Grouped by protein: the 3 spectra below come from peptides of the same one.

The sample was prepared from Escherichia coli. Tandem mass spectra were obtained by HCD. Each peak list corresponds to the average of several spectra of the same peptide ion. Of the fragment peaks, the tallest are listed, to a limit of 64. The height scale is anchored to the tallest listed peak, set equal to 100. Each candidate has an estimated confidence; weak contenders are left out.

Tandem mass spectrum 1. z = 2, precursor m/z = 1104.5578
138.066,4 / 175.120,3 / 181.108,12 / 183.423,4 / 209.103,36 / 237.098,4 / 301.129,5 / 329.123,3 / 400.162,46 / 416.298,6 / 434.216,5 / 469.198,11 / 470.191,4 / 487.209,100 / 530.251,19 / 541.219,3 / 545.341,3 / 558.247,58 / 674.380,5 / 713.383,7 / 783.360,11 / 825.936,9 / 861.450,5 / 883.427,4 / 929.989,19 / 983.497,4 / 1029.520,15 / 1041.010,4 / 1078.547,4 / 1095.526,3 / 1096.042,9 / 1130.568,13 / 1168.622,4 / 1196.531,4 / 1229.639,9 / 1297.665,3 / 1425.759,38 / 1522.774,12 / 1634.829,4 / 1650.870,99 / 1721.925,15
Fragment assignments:
| m/z | ion |
|---|---|
| 416.298 | y3 |
| 545.341 | y4 |
| 674.380 | y5 |
| 1029.520 | y8 |
| 1130.568 | y9 |
| 1229.639 | y10 |
| 1425.759 | y12 |
| 713.383 | y12++ |
| 1650.870 | y14 |
| 825.936 | y14++ |
| 861.450 | y15++ |
| 929.989 | y16++ |
| 487.209 | b3 |
| 558.247 | b4 |
| 783.360 | b6 |
| 1078.547 | b9 |
| 469.198 | b3-H2O |
| 530.251 | a4 |
| 1096.042 | p-NH3++ |
| 181.108 | int HA-CO |
| 209.103 | int HA |
| 301.129 | int YH |
| 434.216 | int HAPQ |
Call: WYHAPQPVVTPEEEELRK - 99%

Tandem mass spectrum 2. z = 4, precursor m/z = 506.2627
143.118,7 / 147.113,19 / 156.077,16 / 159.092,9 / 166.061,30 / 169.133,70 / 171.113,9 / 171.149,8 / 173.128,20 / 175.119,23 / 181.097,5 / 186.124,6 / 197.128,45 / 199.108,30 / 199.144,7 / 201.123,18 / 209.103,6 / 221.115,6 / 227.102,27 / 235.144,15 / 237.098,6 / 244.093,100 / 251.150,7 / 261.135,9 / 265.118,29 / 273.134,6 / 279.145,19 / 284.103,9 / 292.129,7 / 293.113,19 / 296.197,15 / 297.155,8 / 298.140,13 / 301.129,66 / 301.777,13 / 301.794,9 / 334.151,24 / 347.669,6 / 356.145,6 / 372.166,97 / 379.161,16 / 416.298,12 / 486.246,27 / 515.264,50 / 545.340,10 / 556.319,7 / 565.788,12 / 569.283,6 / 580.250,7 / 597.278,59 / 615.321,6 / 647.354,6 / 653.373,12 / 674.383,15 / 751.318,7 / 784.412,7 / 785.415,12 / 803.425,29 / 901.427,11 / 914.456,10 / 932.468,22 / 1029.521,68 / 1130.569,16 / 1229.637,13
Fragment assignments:
| m/z | ion |
|---|---|
| 147.113 | y1 |
| 416.298 | y3 |
| 545.340 | y4 |
| 674.383 | y5 |
| 803.425 | y6 |
| 932.468 | y7 |
| 1029.521 | y8 |
| 515.264 | y8++ |
| 1130.569 | y9 |
| 565.788 | y9++ |
| 1229.637 | y10 |
| 615.321 | y10++ |
| 301.129 | b2 |
| 372.166 | b3 |
| 597.278 | b5 |
| 347.669 | b6++ |
| 785.415 | y6-H2O |
| 914.456 | y7-H2O |
| 580.250 | b5-NH3 |
| 273.134 | a2 |
| 569.283 | a5 |
| 169.133 | int PV-CO |
| 171.113 | int TP-CO |
| 171.149 | int VV-CO |
| 173.128 | int VT-CO |
| 181.097 | int TP-H2O |
| 197.128 | int PV |
| 199.108 | int TP |
| 199.144 | int VV |
| 201.123 | int VT |
| 209.103 | int HA |
| 227.102 | int PE |
| 296.197 | int PVV |
| 297.155 | int APQ |
| 356.145 | int PEE |
Call: YHAPQPVVTPEEEELRK - 99%

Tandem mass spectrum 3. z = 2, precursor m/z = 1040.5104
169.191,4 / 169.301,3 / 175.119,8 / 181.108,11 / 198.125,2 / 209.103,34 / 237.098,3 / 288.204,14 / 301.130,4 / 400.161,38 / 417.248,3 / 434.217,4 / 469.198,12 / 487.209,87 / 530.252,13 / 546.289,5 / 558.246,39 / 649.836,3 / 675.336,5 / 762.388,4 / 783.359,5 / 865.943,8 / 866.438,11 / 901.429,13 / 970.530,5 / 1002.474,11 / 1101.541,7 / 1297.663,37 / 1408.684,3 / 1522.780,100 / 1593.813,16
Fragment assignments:
| m/z | ion |
|---|---|
| 175.119 | y1 |
| 288.204 | y2 |
| 417.248 | y3 |
| 546.289 | y4 |
| 675.336 | y5 |
| 901.429 | y7 |
| 1002.474 | y8 |
| 1101.541 | y9 |
| 1297.663 | y11 |
| 1522.780 | y13 |
| 1593.813 | y14 |
| 865.943 | y15++ |
| 487.209 | b3 |
| 558.246 | b4 |
| 783.359 | b6 |
| 1408.684 | y12-NH3 |
| 469.198 | b3-H2O |
| 530.252 | a4 |
| 181.108 | int HA-CO |
| 209.103 | int HA |
| 301.130 | int YH |
| 434.217 | int HAPQ |
| 866.438 | y15++ iso1 |
Call: WYHAPQPVVTPEEEELR - 99%

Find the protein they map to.
Pyruvate dehydrogenase [ubiquinone] (poxB, P07003).

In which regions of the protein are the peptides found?
WYHAPQPVVTPEEEELR (176-192), WYHAPQPVVTPEEEELRK (176-193), YHAPQPVVTPEEEELRK (177-193).

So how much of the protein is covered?
18 of 572 residues, which is 3%.